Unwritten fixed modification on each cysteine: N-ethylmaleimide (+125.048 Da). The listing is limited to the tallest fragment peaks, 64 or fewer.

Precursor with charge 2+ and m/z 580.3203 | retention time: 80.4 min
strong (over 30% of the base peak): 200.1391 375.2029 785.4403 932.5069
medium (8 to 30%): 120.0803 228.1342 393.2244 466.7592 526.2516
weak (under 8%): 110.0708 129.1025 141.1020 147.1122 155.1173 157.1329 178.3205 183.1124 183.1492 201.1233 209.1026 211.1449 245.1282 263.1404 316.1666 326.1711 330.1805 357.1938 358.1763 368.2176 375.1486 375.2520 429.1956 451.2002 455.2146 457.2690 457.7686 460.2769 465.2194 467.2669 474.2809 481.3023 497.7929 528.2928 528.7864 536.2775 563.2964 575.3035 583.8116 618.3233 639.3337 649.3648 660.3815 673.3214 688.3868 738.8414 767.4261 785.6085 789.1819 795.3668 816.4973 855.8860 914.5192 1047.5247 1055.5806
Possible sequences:
1. NLFPIDEAIK	0.99
Calculated mass: 1158.6285 Da
Mass error: -2.1 ppm
Matched intensity: 79%
Bonds covered: 6 of 9
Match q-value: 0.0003
Precursor neutral mass: 1158.626 Da
Peak assignments:
- 147.1122: y1+
- 460.2769: y4+
- 575.3035: y5+
- 688.3868: y6+
- 785.4403: y7+
- 393.2244: y7++
- 932.5069: y8+
- 466.7592: y8++
- 228.1342: b2+
- 375.2029: b3+
- 129.1025: y1-H2O+
- 767.4261: y7-H2O+
- 357.1938: b3-H2O+
- 358.1763: b3-NH3+
- 200.1391: a2+
- 183.1492: int. PI-CO
- 211.1449: int. PI
- 245.1282: int. FP
- 326.1711: int. PID
- 429.1956: int. IDEA
- 455.2146: int. PIDE
- 526.2516: int. PIDEA
- 639.3337: int. PIDEAI
- 120.0803: immonium F

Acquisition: Species listed for the study: Yarrowia lipolytica and Rhodotorula toruloides. The protease used was trypsin. Fragmentation method: HCD.